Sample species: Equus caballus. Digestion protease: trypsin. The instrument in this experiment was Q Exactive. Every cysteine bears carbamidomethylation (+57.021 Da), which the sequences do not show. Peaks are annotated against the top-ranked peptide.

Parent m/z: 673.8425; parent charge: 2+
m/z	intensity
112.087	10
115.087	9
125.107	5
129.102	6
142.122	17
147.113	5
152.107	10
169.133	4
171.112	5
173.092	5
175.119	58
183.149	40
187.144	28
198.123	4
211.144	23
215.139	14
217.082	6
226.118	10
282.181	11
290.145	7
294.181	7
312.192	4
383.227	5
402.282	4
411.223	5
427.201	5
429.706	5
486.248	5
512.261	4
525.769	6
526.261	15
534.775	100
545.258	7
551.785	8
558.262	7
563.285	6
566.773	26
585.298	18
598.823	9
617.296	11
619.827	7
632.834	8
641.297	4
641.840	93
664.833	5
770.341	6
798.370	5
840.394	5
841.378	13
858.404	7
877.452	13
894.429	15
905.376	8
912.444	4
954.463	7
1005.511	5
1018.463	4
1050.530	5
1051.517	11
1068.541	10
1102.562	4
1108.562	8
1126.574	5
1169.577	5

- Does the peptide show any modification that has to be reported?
  Yes. Mods: oxidation on M8.

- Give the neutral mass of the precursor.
  1345.670 Da; that is (m/z − 1.00728) times 2.

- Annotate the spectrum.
  175.119: y1
290.145: y2
566.773: y9^2+
617.296: y10^2+
215.139: b2
312.192: b3
858.404: y7-64
905.376: y7-17
1018.463: y8-17
1068.541: y9-64
534.775: y9-64^2+
558.262: y9-17^2+
585.298: y10-64^2+
294.181: b3-18
1108.562: b10-64
187.144: a2
641.840: precursor-64^2+
664.833: precursor-18^2+
282.181: internal-PLA
383.227: internal-TPLA
411.223: internal-PLAE
112.087: immonium R-17

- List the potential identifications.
  LTPLAEEM[+15.9949]RDR
Posterior probability: 98%

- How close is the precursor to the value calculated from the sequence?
  A theoretical m/z of 673.8403 puts the error at +3.3 ppm.

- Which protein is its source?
  Apolipoprotein A-I (APOA1, A0A9L0RR06), residues 149 to 159.